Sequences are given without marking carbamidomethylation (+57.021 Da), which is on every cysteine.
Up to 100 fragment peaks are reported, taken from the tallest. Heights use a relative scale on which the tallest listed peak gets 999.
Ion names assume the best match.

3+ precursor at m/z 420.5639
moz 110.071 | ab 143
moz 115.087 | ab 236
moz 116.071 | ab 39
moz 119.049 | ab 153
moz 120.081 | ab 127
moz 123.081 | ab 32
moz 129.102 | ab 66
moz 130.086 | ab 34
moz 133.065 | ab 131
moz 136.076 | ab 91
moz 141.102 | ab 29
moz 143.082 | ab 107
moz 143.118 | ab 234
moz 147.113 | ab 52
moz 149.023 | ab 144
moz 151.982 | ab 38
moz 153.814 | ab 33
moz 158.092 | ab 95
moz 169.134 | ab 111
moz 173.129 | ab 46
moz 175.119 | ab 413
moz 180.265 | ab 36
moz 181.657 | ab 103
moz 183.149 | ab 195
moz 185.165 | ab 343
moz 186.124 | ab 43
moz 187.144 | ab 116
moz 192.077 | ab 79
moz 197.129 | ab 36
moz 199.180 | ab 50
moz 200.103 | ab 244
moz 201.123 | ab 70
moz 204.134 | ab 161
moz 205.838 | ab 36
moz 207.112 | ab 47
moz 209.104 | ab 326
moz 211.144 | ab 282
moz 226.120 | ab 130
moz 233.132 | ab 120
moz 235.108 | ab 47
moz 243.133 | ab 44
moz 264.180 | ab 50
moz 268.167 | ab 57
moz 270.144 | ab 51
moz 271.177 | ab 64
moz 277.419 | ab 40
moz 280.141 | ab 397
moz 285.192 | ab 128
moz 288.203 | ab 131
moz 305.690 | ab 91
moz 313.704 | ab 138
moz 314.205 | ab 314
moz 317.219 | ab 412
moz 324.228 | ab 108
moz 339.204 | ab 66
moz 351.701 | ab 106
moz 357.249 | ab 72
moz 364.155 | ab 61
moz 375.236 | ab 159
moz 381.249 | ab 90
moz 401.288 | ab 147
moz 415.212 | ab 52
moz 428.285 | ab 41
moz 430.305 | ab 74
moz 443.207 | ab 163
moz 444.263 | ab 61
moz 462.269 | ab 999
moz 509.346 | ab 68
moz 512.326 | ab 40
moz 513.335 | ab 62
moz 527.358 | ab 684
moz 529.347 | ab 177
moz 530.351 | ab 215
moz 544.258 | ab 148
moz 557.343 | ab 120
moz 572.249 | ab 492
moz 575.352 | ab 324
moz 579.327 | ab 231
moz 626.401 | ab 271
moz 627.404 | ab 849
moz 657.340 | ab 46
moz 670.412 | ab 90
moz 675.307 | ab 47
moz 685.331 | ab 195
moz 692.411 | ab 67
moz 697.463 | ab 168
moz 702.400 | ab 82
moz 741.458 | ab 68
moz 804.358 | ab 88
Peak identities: y1 +R 175.119 | y2 +I 288.203 | y3 +S 375.236 | y4 +S 462.269 | y5 +L 575.352 | b2 +AH 209.104 | b3 +A 280.141 | b4 +Y 443.207 | b5 +E 572.249 | b6 +I 685.331 | y1-NH3 158.092 | y2-NH3 271.177 | y5-H2O 557.343 | a4 415.212 | a6 657.340 | internal ILS 314.205 | imm H 110.071 | imm Y 136.076
Potential peptides:
  AHAYEILSSIR (very strong)
Chemical formula: C56H90N16O17 | Precursor error: +2.3 ppm | Backbone bonds with an ion: 9 of 10 | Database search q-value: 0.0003 | Precursor neutral mass: 1258.670 Da | Order not shown by the fragments: A1-H2
Looks chimeric with: AAGIPILGK [z=2] - b2 143.082 | y1 147.113 | b3 200.103 | y2 204.134 | y3 317.219 | y4 430.305 | y5 527.358 | y7 697.463

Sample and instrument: The biological material was derived from Mycobacterium tuberculosis H37Rv. Digested with trypsin. Spectra from Orbitrap Eclipse.